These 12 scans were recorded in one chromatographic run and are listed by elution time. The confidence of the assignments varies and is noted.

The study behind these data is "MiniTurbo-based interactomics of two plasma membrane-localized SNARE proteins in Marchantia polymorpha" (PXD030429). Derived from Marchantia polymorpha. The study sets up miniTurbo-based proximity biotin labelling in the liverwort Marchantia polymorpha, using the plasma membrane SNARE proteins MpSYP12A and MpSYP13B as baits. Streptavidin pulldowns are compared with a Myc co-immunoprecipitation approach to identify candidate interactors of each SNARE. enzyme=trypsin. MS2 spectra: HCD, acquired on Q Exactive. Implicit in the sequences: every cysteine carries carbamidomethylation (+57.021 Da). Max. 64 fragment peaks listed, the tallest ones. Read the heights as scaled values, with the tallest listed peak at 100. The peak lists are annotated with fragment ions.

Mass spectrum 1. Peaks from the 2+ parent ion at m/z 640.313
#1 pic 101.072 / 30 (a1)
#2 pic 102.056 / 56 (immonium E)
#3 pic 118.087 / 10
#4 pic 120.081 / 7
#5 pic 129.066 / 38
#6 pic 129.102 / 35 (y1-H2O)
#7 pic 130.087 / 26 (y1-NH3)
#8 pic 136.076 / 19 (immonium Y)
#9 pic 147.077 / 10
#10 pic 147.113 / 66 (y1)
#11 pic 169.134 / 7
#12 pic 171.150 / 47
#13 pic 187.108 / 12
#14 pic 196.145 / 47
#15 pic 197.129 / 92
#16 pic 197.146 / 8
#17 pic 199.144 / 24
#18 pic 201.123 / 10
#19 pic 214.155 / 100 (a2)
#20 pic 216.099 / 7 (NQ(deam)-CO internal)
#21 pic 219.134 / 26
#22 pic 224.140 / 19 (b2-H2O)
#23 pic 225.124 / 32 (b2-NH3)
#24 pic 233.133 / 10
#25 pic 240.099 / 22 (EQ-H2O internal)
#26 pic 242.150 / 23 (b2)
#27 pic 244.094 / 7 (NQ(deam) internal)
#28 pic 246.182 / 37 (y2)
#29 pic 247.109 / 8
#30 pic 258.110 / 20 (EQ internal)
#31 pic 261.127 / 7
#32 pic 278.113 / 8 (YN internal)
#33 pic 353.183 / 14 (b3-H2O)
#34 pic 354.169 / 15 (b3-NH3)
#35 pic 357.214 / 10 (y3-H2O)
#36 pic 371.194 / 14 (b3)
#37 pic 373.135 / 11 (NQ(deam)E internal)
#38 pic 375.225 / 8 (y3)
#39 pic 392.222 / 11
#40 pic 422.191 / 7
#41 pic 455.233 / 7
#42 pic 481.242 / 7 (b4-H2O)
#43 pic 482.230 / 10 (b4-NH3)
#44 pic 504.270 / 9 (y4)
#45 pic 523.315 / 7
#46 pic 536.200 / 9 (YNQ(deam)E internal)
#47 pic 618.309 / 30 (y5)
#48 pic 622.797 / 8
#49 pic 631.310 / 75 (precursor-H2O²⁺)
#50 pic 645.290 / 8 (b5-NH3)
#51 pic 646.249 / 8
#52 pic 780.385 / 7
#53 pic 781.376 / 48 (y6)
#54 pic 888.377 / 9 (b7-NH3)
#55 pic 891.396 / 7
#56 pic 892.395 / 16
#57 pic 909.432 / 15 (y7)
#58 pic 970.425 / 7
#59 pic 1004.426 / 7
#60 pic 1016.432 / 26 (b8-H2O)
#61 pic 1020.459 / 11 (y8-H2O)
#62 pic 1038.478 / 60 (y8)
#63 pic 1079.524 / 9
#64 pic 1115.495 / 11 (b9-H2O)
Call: QIEQYNQ(deam)EVK (confidence 0.90) or QIEQYN(deam)QEVK (confidence 0.10)
The doubt is over which residue is modified.
Measured neutral mass: 1278.611 Da

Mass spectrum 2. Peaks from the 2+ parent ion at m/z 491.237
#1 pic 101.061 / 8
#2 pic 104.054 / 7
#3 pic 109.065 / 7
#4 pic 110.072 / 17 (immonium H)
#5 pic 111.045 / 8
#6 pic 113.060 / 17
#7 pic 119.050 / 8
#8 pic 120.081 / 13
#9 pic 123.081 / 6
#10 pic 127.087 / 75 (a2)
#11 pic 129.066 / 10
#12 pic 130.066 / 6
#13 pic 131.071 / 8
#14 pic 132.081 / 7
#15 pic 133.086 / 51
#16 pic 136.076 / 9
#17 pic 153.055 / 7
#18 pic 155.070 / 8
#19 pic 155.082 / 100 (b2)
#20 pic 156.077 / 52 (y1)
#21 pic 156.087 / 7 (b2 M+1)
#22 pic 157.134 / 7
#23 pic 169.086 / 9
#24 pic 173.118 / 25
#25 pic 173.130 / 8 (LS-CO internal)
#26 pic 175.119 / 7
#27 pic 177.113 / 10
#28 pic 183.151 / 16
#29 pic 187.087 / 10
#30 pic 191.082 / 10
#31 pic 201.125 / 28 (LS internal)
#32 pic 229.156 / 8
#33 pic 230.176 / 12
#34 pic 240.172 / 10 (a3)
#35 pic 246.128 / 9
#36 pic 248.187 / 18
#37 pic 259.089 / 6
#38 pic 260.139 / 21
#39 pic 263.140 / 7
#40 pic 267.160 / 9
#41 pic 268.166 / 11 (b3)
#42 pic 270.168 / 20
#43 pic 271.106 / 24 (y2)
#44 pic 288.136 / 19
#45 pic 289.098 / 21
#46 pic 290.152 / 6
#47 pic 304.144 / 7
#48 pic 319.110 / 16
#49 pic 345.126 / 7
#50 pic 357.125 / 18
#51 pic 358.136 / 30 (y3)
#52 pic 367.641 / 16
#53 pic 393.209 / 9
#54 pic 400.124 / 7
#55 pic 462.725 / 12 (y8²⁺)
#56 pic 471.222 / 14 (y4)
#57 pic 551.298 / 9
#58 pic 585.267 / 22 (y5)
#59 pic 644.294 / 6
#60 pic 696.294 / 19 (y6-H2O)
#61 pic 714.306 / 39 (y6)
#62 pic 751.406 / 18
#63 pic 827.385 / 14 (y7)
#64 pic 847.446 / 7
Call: GPIENLSDH (confidence 0.99)
Measured neutral mass: 980.459 Da
Cleavage: one end was not made by the enzyme

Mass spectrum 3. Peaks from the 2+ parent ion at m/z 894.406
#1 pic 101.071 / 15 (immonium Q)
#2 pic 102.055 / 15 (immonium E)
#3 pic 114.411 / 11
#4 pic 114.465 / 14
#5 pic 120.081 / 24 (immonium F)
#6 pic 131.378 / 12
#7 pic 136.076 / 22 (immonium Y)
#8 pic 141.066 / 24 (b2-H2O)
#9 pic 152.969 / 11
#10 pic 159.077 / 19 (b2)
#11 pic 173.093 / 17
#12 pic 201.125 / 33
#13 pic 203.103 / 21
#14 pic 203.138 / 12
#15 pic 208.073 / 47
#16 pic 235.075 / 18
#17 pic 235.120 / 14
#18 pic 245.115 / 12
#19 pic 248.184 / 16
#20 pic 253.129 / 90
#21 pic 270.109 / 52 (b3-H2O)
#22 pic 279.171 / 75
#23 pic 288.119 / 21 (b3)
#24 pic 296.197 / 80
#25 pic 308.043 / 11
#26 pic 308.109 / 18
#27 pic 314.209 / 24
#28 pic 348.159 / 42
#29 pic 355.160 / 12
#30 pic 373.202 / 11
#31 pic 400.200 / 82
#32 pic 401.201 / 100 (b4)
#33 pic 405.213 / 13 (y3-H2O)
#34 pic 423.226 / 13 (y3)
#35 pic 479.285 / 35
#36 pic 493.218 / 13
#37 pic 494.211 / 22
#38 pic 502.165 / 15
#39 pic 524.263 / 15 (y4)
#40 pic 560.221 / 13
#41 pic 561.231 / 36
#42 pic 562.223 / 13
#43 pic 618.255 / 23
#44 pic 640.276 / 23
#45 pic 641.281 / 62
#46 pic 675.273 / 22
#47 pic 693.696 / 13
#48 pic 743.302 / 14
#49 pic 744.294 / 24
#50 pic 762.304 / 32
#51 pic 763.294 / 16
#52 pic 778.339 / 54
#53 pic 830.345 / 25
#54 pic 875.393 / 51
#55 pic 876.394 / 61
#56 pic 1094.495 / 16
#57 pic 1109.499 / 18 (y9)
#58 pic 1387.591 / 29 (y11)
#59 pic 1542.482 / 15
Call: ASEIDYQEAQETFQ(deam)K (confidence 0.65) or another sequence or form (confidence 0.35)
Measured neutral mass: 1786.797 Da

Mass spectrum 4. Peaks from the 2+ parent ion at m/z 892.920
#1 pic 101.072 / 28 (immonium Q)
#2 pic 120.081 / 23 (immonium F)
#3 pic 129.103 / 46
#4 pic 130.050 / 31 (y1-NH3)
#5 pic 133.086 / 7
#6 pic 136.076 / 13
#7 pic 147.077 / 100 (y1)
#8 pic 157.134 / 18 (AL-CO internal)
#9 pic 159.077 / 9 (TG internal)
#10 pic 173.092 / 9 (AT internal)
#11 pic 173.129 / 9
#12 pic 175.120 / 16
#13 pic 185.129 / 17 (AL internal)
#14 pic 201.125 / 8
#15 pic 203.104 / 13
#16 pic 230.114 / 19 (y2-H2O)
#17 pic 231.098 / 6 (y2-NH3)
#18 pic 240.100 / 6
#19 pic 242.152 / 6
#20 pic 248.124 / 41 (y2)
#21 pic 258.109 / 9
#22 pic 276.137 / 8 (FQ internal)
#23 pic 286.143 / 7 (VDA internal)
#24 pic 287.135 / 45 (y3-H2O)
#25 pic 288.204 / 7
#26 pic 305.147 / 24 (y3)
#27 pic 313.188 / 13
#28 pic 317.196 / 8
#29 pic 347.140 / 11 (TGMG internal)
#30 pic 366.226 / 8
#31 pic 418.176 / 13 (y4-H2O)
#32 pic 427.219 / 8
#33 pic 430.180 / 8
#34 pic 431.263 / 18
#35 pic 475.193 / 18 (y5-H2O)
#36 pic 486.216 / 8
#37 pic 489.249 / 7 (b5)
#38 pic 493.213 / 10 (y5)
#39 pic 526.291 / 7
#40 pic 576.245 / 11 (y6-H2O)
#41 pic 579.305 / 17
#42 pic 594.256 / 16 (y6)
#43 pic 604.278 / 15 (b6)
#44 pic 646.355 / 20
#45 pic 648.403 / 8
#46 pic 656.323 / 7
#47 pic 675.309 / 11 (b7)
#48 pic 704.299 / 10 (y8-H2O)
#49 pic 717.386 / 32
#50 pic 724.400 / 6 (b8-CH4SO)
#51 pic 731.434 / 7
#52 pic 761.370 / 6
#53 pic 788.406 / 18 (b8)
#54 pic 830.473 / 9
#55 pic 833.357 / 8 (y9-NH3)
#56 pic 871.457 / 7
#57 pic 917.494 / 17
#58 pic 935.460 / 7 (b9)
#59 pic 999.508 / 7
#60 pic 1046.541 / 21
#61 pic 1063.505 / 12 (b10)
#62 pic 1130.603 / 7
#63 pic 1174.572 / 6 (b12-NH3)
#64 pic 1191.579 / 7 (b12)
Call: GKGM(ox)VDALFQGATGMGTQ (confidence 0.99)
Measured neutral mass: 1783.825 Da
Cleavage: one end was not made by the enzyme

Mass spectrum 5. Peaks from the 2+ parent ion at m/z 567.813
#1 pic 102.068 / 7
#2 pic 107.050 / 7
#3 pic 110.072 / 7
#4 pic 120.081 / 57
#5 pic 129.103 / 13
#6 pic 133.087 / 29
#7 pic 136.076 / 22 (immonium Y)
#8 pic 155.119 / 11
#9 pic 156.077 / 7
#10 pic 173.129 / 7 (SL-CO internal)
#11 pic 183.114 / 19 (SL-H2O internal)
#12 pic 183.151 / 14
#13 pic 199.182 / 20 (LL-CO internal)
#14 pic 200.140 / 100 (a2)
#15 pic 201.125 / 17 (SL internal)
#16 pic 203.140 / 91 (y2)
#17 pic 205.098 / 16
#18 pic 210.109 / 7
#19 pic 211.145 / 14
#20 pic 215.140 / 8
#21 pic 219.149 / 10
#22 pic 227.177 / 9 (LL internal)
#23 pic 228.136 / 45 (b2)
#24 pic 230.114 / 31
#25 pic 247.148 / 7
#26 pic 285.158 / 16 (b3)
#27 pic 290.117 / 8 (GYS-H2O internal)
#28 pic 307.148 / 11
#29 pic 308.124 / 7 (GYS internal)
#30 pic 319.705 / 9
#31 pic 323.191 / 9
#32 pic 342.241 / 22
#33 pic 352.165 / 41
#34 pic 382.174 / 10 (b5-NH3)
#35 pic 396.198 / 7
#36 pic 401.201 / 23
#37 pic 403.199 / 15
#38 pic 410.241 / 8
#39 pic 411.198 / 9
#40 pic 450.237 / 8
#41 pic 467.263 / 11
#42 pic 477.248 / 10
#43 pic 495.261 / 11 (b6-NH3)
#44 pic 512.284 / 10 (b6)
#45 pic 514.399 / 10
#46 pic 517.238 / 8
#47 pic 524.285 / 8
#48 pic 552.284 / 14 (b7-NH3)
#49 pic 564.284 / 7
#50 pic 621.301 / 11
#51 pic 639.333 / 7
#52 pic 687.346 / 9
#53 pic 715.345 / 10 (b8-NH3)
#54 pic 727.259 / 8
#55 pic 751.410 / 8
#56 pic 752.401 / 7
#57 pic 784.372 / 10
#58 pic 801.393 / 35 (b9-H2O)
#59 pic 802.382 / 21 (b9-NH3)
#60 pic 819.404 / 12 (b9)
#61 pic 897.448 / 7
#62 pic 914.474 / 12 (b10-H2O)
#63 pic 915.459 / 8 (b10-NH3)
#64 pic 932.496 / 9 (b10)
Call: NLGGGLGYSLLA (confidence 0.85) or another sequence or form (confidence 0.15)
Measured neutral mass: 1133.611 Da
Cleavage: one end was not made by the enzyme

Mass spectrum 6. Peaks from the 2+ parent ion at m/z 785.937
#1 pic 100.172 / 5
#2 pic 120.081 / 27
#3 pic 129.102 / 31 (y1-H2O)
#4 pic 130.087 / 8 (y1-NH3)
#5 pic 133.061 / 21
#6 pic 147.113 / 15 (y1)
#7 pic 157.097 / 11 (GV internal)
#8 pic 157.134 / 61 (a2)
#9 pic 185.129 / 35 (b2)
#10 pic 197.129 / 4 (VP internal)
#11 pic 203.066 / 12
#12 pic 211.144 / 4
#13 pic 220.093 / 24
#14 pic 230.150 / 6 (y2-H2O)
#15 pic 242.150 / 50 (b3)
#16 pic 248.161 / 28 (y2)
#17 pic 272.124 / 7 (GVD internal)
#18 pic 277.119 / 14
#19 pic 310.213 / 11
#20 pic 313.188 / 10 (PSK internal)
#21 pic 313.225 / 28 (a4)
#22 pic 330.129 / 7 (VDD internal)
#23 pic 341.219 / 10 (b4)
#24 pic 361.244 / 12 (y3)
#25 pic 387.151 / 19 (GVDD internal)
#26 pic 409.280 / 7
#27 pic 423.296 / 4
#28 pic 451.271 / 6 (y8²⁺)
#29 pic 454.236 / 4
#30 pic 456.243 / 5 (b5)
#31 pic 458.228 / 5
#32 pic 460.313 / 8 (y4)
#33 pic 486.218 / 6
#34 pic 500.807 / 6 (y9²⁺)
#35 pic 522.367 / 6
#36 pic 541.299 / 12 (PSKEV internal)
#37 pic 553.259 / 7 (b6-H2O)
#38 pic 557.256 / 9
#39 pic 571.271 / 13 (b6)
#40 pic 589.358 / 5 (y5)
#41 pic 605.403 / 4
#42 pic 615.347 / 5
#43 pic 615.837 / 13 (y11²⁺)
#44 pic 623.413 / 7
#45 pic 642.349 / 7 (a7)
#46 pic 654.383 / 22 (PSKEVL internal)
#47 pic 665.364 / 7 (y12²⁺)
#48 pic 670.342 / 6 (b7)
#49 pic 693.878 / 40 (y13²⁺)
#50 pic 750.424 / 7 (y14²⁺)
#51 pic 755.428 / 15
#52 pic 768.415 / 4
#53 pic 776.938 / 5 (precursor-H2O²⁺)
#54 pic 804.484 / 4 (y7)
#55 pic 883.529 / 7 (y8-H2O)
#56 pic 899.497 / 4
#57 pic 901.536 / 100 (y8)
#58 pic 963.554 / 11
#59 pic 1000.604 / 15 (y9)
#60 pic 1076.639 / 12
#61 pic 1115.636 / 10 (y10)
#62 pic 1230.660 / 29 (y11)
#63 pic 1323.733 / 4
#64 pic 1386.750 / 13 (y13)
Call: AIGVDDVPSKEVLTK (confidence 0.99)
Measured neutral mass: 1569.859 Da
Cleavage: one end was not made by the enzyme

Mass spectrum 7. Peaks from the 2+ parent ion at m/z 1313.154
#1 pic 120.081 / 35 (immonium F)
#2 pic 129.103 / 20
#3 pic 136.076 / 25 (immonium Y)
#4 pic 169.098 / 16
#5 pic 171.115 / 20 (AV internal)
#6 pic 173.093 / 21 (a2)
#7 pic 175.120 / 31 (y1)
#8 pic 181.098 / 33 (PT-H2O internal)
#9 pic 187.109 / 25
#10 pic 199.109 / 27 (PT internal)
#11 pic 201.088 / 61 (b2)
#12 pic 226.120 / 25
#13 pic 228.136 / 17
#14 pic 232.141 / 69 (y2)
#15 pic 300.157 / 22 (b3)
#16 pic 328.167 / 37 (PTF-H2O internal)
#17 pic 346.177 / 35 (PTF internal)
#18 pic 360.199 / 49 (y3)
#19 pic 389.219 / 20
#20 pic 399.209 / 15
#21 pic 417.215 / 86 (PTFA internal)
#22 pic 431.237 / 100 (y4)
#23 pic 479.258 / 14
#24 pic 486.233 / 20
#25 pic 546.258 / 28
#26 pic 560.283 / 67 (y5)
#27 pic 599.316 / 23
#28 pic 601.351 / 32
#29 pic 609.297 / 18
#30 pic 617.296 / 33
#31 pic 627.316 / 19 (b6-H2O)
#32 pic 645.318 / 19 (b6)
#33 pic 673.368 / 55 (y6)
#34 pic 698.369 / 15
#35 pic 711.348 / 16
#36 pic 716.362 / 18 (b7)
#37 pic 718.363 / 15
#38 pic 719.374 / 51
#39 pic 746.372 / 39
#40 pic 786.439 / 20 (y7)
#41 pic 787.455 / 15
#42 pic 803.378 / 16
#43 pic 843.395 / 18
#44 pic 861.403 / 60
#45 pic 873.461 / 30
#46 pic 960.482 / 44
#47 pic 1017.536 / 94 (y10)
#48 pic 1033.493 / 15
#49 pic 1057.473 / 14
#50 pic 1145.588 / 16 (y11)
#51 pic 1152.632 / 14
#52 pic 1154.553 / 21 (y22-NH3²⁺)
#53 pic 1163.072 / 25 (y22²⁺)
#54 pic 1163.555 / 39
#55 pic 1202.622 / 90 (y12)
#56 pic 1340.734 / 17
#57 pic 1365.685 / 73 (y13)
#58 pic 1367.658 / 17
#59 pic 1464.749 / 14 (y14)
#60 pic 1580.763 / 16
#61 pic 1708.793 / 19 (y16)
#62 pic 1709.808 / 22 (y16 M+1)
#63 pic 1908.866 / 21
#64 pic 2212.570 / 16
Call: EAVPTFASLEDVYGQGSSLLEAQGR at M+1 (confidence 0.99)
Measured neutral mass: 2624.293 Da (M+1 peak)

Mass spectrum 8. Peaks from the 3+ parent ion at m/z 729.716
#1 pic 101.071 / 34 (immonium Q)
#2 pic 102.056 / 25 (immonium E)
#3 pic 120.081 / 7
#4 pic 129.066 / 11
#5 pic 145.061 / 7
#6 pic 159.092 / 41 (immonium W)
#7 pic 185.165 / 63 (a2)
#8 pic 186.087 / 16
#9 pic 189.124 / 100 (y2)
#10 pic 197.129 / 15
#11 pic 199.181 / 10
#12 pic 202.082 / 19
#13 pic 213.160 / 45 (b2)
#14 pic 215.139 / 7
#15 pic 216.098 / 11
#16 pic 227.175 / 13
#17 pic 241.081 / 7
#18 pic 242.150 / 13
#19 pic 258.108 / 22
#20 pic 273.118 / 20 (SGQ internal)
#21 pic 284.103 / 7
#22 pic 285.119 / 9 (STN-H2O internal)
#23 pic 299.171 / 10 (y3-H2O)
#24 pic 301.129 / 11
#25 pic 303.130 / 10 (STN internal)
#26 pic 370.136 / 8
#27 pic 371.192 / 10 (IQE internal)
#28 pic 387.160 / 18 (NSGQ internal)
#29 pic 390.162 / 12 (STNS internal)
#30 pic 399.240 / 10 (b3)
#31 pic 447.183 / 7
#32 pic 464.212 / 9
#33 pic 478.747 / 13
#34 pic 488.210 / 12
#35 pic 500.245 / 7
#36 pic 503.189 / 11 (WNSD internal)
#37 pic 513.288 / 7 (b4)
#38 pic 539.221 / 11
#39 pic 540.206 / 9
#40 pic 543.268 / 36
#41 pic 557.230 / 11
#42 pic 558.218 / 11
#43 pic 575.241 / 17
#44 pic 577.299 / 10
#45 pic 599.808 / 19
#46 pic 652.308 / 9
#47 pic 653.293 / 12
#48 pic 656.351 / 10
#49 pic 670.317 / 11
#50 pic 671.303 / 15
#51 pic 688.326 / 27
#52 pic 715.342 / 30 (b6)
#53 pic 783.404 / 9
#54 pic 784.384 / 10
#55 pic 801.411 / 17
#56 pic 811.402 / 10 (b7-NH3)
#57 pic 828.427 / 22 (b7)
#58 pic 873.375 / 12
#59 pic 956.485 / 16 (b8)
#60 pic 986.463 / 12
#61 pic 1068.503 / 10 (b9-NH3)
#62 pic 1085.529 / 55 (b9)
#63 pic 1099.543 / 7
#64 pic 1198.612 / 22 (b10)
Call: IVWNSDIQEIILSTNSGQIG (confidence 0.90)
Measured neutral mass: 2186.126 Da
Cleavage: one end was not made by the enzyme

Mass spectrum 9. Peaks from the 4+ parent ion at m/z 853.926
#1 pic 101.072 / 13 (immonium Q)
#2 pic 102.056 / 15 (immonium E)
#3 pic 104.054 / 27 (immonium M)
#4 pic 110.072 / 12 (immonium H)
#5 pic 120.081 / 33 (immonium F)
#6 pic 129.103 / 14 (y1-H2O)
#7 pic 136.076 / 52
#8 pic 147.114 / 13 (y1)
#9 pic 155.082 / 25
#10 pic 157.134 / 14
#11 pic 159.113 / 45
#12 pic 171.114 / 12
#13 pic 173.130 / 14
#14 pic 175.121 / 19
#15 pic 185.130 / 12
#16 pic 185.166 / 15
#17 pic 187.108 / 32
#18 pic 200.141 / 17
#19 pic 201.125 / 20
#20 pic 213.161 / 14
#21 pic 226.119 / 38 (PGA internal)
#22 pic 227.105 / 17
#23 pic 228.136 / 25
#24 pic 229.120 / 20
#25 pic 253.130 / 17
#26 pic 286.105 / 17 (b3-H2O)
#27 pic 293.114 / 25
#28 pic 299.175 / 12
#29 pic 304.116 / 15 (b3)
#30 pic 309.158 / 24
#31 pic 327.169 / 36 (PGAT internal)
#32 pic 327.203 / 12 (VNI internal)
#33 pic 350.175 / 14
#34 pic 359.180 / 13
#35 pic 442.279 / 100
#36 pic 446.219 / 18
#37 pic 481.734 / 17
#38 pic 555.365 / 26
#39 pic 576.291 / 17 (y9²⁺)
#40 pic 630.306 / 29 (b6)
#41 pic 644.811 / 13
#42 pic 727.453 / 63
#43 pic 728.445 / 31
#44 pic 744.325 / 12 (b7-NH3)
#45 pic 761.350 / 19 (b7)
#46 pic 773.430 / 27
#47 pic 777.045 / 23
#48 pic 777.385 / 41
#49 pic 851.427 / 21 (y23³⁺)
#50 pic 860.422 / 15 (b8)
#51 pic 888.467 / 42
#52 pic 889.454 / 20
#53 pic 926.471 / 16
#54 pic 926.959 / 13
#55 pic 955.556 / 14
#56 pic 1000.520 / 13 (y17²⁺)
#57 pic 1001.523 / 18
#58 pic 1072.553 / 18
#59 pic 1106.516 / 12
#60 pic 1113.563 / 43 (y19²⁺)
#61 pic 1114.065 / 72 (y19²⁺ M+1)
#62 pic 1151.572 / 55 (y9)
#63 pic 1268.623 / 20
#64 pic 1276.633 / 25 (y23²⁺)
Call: SSEVNIMVPGATPEADLVEHALPEQFLNEFK at M+1 (confidence 0.90)
Measured neutral mass: 3411.675 Da (M+1 peak)

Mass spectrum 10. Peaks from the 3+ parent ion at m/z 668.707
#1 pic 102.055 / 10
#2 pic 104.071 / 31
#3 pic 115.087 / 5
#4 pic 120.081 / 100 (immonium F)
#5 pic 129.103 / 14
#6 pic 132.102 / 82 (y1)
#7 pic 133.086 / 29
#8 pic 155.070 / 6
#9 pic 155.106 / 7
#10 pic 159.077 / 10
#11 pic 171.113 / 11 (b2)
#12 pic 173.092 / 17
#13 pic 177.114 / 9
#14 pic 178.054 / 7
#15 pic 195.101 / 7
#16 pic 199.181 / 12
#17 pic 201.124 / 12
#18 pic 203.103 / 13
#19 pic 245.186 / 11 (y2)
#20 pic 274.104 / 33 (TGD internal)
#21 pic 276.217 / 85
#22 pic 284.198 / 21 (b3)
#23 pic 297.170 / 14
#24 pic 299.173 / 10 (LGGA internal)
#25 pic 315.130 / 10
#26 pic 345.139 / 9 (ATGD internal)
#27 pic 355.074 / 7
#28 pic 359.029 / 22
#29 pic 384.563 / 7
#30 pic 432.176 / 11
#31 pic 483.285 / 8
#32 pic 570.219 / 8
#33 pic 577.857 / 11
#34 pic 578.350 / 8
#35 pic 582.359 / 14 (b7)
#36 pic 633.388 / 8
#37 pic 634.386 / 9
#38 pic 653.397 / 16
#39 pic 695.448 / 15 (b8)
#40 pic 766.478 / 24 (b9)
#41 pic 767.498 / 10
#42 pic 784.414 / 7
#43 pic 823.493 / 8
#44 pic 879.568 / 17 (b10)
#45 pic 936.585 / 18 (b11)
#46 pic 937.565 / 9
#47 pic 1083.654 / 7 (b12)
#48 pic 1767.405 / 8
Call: LGLLGGALALGFASSSATGDIL (confidence 0.90)
Measured neutral mass: 2003.099 Da
Cleavage: one end was not made by the enzyme

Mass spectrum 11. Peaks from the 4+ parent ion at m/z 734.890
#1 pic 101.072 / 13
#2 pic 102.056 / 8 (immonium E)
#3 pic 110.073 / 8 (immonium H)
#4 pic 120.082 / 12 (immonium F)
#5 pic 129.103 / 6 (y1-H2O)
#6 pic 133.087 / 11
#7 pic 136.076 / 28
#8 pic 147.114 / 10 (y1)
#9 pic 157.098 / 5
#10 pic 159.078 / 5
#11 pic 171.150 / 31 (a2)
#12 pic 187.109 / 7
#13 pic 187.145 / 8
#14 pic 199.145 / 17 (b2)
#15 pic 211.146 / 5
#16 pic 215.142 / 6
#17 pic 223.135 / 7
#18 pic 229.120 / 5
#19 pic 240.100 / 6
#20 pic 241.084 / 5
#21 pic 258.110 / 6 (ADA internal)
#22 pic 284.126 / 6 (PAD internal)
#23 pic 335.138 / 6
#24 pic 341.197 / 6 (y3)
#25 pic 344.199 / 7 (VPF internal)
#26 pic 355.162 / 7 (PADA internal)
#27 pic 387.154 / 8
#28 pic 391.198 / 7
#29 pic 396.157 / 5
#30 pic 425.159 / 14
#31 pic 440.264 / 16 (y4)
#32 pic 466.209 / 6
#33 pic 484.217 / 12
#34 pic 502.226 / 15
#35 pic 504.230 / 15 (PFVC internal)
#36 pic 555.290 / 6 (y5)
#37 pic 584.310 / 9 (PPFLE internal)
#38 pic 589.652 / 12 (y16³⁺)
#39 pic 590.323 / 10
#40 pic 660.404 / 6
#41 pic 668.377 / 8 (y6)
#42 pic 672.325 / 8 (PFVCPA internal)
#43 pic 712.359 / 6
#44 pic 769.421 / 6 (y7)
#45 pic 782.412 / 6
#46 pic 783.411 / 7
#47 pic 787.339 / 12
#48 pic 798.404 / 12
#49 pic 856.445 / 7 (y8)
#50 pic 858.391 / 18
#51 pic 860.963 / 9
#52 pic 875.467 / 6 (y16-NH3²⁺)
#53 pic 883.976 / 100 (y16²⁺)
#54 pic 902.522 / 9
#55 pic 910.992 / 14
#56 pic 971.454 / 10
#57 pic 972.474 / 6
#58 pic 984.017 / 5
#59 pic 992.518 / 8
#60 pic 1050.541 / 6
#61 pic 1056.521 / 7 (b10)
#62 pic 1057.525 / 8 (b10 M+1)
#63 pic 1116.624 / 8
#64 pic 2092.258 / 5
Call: VVPFVCPADAIPPFLEVDLSTLDVGHK at M+1 (confidence 0.90)
Measured neutral mass: 2935.531 Da (M+1 peak)

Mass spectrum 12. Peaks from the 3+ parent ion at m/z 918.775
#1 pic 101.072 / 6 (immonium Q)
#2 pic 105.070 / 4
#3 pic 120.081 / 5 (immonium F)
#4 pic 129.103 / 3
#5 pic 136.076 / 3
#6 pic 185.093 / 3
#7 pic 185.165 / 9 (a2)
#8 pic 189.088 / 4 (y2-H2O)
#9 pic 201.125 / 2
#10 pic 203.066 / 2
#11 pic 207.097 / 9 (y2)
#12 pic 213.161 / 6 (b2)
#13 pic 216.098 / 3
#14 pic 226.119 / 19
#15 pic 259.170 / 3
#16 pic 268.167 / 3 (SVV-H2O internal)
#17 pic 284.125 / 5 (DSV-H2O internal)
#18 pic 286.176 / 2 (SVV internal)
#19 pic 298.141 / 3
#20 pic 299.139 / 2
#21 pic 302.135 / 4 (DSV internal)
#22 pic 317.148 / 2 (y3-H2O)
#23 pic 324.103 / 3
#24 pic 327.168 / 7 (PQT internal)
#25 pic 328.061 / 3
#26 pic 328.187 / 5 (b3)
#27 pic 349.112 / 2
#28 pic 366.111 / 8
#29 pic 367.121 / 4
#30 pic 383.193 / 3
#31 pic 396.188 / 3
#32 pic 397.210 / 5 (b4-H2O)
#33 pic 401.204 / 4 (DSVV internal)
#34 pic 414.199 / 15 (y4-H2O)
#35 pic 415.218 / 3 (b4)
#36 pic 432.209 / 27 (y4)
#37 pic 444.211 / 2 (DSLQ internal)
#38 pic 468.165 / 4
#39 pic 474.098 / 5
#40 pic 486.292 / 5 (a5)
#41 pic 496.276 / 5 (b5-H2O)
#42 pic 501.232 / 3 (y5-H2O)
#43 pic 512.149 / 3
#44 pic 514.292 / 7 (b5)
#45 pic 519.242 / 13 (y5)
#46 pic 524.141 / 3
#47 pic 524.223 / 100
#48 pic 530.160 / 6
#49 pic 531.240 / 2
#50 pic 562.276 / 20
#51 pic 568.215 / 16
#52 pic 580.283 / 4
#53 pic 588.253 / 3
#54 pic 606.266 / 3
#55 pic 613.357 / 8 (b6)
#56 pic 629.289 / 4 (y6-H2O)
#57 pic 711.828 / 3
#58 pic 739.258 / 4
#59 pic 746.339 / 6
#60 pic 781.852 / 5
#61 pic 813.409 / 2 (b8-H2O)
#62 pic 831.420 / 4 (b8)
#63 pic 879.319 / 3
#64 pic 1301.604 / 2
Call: VLDSVVAM(ox)FEEDASAIVDSLQSPQTS (confidence 0.90)
Measured neutral mass: 2753.303 Da
Cleavage: one end was not made by the enzyme